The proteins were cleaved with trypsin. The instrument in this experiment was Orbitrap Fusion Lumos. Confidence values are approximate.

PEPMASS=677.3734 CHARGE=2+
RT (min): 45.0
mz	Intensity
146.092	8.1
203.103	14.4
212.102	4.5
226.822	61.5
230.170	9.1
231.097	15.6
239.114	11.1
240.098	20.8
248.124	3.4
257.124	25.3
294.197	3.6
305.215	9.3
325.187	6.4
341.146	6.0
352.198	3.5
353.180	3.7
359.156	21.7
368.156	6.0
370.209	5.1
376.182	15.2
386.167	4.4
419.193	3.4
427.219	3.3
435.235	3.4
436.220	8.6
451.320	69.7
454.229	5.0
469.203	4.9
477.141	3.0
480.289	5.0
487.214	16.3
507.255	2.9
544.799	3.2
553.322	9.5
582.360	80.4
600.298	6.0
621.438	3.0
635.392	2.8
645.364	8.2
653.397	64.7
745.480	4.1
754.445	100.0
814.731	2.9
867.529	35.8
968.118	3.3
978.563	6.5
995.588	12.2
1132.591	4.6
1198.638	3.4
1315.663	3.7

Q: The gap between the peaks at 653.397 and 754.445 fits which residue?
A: They sit 101.048 apart, and that matches threonine (T) (residue mass 101.048).

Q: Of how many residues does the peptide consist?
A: 9 residues in total.

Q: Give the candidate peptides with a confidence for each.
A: TEQQLTAMK(tmtpro) (near certain, 99%)

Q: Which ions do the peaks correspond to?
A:
754.445 → y4
582.360 → y2
451.320 → y1
653.397 → y3
867.529 → y5
257.124 → internal QQ
359.156 → b3
487.214 → b4
231.097 → b2
203.103 → a2
995.588 → y6
553.322 → y7-H2O++
305.215 → tag ion
978.563 → y6-NH3
341.146 → b3-H2O
368.156 → internal EQQ-H2O
600.298 → b5
370.209 → internal QQL
469.203 → b4-H2O
386.167 → internal EQQ

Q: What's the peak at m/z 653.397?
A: At m/z 653.397: y3, corresponding to the last 3 residues (AMK), charge 1+.

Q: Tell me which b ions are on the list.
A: b2, b3, b4 and b5.

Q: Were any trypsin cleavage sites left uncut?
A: No.

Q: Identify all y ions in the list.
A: y1, y2, y3, y4, y5 and y6.